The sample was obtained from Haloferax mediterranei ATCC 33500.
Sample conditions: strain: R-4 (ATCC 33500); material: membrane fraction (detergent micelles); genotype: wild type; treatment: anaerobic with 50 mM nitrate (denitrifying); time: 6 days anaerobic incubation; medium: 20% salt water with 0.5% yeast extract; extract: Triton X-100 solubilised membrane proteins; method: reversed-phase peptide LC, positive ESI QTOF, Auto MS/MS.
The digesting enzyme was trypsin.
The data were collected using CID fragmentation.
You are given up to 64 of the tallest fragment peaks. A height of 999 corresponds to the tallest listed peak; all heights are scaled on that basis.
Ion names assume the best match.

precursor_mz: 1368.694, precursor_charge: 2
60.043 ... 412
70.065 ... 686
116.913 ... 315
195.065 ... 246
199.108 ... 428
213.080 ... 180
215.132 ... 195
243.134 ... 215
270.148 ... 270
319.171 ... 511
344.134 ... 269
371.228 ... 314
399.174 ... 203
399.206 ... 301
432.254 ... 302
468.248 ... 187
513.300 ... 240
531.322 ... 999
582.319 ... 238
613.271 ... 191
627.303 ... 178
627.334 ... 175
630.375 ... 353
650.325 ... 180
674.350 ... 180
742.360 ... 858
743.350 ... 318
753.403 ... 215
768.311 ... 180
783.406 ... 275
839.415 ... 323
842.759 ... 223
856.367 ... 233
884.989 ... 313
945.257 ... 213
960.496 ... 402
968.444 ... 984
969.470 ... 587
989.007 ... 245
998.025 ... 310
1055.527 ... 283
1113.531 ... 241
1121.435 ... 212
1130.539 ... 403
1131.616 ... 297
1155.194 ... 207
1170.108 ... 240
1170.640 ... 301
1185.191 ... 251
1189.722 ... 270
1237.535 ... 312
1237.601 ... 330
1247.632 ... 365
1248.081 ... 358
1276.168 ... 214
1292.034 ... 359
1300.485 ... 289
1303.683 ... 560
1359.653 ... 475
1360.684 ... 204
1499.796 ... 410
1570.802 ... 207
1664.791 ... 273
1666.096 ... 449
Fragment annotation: 319.171 y3; 432.254 y4; 531.322 y5; 960.496 y10; 1303.683 y13; 1499.796 y15; 884.989 y18²⁺; 998.025 y20²⁺; 1055.527 y21²⁺; 1247.632 y25²⁺; 243.134 b2; 627.334 b6; 742.360 b7; 839.415 b8; 968.444 b9; 1237.601 b12; 989.007 y20-H2O²⁺; 60.043 imm. S; 70.065 imm. P
Best match: IEGVLDDPEPTAPVTELGDSAVVLSGR (90%)
Modified residues: none
Source protein: Mechanosensitive ion channel family protein (BM92_12150, M0IVM7)
Neutral mass: 2735.373 Da
Residues whose order the peaks leave open: I1-E2, G3-D6, P10-A12, P13-V14, T15-L17, G18-V22, S25-R27